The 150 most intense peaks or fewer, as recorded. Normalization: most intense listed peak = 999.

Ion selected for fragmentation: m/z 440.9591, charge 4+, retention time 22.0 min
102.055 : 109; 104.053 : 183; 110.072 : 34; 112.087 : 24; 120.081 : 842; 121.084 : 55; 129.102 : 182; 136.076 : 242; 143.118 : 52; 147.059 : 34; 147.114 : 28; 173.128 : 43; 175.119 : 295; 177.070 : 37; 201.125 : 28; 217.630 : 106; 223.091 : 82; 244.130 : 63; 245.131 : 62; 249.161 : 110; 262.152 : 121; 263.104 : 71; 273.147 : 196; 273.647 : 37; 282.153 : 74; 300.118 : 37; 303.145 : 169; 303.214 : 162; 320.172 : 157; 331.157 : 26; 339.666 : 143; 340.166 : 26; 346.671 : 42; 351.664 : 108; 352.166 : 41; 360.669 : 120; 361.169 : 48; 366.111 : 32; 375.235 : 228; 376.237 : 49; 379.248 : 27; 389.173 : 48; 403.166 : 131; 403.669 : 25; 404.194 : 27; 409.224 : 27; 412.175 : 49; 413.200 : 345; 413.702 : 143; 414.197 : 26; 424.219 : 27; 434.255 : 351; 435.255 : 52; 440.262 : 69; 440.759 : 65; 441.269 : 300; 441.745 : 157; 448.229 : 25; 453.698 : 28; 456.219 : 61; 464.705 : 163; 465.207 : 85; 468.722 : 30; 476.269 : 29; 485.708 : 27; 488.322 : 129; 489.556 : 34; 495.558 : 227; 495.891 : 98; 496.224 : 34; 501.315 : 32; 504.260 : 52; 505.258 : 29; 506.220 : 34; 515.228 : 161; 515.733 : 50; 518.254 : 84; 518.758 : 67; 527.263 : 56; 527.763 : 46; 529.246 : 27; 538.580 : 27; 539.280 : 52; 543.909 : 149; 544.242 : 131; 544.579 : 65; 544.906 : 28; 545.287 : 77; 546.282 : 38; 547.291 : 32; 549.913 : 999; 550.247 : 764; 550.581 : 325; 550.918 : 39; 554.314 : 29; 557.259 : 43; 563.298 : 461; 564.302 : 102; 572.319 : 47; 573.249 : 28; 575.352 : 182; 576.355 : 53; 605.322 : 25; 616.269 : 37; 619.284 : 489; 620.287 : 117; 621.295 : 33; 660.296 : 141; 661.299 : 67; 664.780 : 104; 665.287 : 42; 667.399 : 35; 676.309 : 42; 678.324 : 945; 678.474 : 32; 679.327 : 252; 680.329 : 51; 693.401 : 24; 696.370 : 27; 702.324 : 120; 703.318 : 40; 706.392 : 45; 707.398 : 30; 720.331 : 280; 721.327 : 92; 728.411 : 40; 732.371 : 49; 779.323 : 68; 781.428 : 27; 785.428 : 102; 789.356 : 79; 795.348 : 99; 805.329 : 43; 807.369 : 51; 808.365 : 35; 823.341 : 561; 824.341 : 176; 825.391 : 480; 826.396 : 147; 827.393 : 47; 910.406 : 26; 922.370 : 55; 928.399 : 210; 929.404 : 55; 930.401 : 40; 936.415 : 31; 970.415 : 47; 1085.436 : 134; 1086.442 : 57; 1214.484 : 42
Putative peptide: IYRPSDTCFDEMKR [almost certain, 99%]
Chemical formula: C75H117N21O24S2
Error: +2.9 ppm
Matched intensity: 58%
Cleavages seen: 11 of 13
Observed mass: 1759.807 Da
Order not fixed by the main ion series: P4-D6
Labelled peaks: 102.055 imm. E | 104.053 imm. M | 112.087 imm. R-NH3 | 120.081 imm. F | 121.084 imm. F iso1 | 136.076 imm. Y | 175.119 y1+ | 217.630 y3++ | 249.161 a2+ | 263.104 internal FD | 273.147 y4-H2O++ | 273.647 y4-H2O++ iso1 | 282.153 y4++ | 300.118 internal PSD | 303.214 y2+ | 320.172 internal YR | 331.157 y5-NH3++ | 339.666 y5++ | 340.166 y5++ iso1 | 366.111 internal CFD | 404.194 y6-H2O++ | 413.200 y6++ | 413.702 y6++ iso1 | 434.255 y3+ | 435.255 y3+ iso1 | 456.219 internal RPSD | 464.705 y7++ | 465.207 y7++ iso1 | 468.722 b8++ | 495.558 y12+++ | 495.891 y12+++ iso1 | 496.224 y12+++ iso2 | 504.260 internal YRPS | 506.220 y8-H2O++ | 515.228 y8++ | 515.733 y8++ iso1 | 545.287 y4-H2O+ | 549.913 y13+++ | 550.247 y13+++ iso1 | 550.581 y13+++ iso2 | 550.918 y13+++ iso3 | 563.298 y4+ | 564.302 y4+ iso1 | 664.780 y11++ | 665.287 y11++ iso1 | 678.324 y5+ | 679.327 y5+ iso1 | 680.329 y5+ iso2 | 732.371 b6+ | 825.391 y6+ | 826.396 y6+ iso1 | 827.393 y6+ iso2 | 928.399 y7+ | 929.404 y7+ iso1 | 930.401 y7+ iso2 | 936.415 b8+ | 1214.484 y10-NH3+

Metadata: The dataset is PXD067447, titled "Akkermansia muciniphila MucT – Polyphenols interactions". Material from Akkermansia muciniphila ATCC BAA-835 was analysed. Experimental condition: strain: MucT (ATCC BAA-835); material: cells; medium: basal medium; treatment: vehicle control; time: 21 h. The sample was digested using trypsin. Setup: Orbitrap Exploris 480, HCD.